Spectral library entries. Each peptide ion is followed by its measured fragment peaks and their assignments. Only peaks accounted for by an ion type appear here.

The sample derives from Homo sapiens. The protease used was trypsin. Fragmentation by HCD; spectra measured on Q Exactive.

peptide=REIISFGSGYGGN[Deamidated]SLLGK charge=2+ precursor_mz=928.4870
120.08 14 immonium F
129.10 41 y1-H2O
130.09 16 y1-NH3
136.08 23 immonium Y
147.11 31 y1
186.12 18 y2-H2O
187.11 6 y2-NH3
201.12 9 internal-IS
204.13 100 y2
286.15 6 b2
317.22 53 y3
371.24 4 a3
399.24 8 b3
430.30 16 y4
484.33 7 a4
512.32 26 b4
517.34 64 y5
599.36 11 b5
632.37 10 y6
689.39 6 y7
704.83 5 b14-H2O++
705.33 6 b14-NH3++
746.42 24 b6
803.45 6 b7
890.48 8 b8
947.50 11 b9
1082.57 7 a10
1110.56 19 b10
1167.58 7 b11
1224.60 10 b12
1225.61 11 b12 13C
1339.63 39 b13
1340.63 49 b13 13C
1344.65 6 y14
1345.65 7 y14 13C
1426.67 15 b14
1427.67 18 b14 13C
1511.76 8 a15
1512.75 11 a15 13C
1539.76 12 b15
1652.83 9 b16
Match confidence: 0.99

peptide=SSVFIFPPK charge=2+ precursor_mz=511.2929
120.08 33 immonium F
129.10 14 y1-H2O
130.09 6 y1-NH3
147.08 12 a2
147.11 11 y1
157.06 4 b2-H2O
159.11 9 internal-SV-CO
175.07 13 b2
187.11 4 internal-SV
217.13 6 internal-FP-CO
219.15 9 internal-VF-CO
226.16 3 y2-H2O
233.17 8 internal-FI-CO
244.17 19 y2
245.13 6 internal-FP
247.14 8 internal-VF
256.13 23 b3-H2O
261.16 8 internal-FI
274.14 8 b3
323.21 4 y3-H2O
341.22 100 y3
421.21 4 b4
488.29 25 y4
601.37 12 y5
748.44 32 y6
847.51 9 y7
Match confidence: 0.99

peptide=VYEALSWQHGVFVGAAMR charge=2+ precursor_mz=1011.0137
110.07 17 immonium H
120.08 19 immonium F
136.08 53 immonium Y
159.09 18 immonium W
175.12 49 y1
201.09 9 internal-EA
201.12 9 internal-LS
235.14 48 a2
263.14 67 b2
293.11 24 internal-YE
306.16 9 y2
364.15 41 internal-YEA
377.20 18 y3
392.18 55 b3
448.23 8 y4
463.22 56 b4
477.24 14 internal-YEAL
505.26 58 y5
522.78 14 y10++
523.28 15 y10++ 13C
548.31 10 a5
576.31 15 b5
604.33 22 y6
645.33 11 b6-H2O
663.34 9 b6
679.84 10 y12++
680.35 13 y12++ 13C
723.36 23 y13++
723.86 36 y13++ 13C
751.40 52 y7
815.42 12 y15++
850.46 19 y8
871.44 10 y16-NH3++
907.49 100 y9
1002.51 22 p-NH3++
1044.54 100 y10
1114.53 8 b9
1115.55 10 b9 13C
1155.58 16 y11-NH3
1172.60 59 y11
1173.61 59 y11 13C
1270.62 9 b11
1358.68 29 y12
1359.69 47 y12 13C
1445.72 43 y13
1558.80 10 y14
Match confidence: 0.99

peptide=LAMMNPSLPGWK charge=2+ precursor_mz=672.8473
129.10 3 y1-H2O
130.09 3 y1-NH3
147.11 5 y1
157.13 17 a2
159.09 6 immonium W
175.09 3 internal-AM-CO
185.13 37 b2
203.09 5 internal-AM
212.10 2 internal-NP
235.09 10 internal-MM-CO
246.09 9 internal-MN
263.09 9 internal-MM
316.17 26 b3
333.19 6 y2
341.16 8 internal-PGW
377.13 8 internal-MMN
390.21 5 y3
392.72 7 y7++
469.26 4 y4-H2O
487.27 100 y4
544.23 3 b5-NH3
600.36 8 y5
638.33 4 internal-PSLPGW
687.39 6 y6
766.43 3 y7-H2O
784.44 71 y7
880.47 2 y8-H2O
881.46 2 y8-NH3
898.48 25 y8
1029.52 16 y9
1160.56 7 y10
1231.59 3 y11
Match confidence: 0.99